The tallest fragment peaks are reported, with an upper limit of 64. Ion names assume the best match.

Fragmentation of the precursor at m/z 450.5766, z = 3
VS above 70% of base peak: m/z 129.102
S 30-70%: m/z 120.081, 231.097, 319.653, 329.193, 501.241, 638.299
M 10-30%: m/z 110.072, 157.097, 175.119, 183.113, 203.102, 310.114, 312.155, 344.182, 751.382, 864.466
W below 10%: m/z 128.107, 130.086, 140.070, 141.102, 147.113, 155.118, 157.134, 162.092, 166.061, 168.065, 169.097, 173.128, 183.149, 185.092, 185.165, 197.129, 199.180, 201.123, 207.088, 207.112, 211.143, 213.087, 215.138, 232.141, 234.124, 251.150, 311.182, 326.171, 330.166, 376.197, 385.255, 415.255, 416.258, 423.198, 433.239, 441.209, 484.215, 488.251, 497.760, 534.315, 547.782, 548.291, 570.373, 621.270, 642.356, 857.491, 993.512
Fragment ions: 175.119 = y(1) +R; 232.141 = y(2) +G; 329.193 = y(3) +P; 501.241 = y(4) +D(+57.02); 638.299 = y(5) +H; 319.653 = y(5)++; 751.382 = y(6) +I; 376.197 = y(6)++; 864.466 = y(7) +I; 993.512 = y(8) +E; 547.782 = y(9)++ +T; 157.097 = b(2) +GV; 311.182 = y(3)-H2O; 484.215 = y(4)-NH3; 621.270 = y(5)-NH3; 488.251 = y(8)-H2O++; 129.102 = a(2); 173.128 = VT-CO internal; 183.113 = VT-H2O internal; 201.123 = VT internal; 203.102 = TE-CO internal; 213.087 = TE-H2O internal; 231.097 = TE internal; 251.150 = IH internal; 310.114 = HD(+57.02) internal; 312.155 = VTE-H2O internal; 326.171 = TEI-H2O internal; 330.166 = VTE internal; 344.182 = TEI internal; 423.198 = IHD(+57.02) internal; 110.072 = H immonium
Leading candidate: GVVTEIIHD(+57.02)PGR [0.90]
PTMs: carbamidomethylation on D9; Molecular formula: C58H96N18O19; Theoretical neutral mass: 1348.7099 Da; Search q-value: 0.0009; Measured neutral mass: 1348.708 Da; Order taken from the database: G1-V2

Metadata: This sample is of Arabidopsis thaliana origin. Conditions of this sample: material: seedlings, 3 days old; strain: Col-0; genotype: pACTIN2::FLAG-eL18y transgenic; extract: anti-FLAG immunoprecipitate; method: in-gel digest, nanoLC-MS/MS Q Exactive. The protease here was trypsin. The data were collected using HCD fragmentation.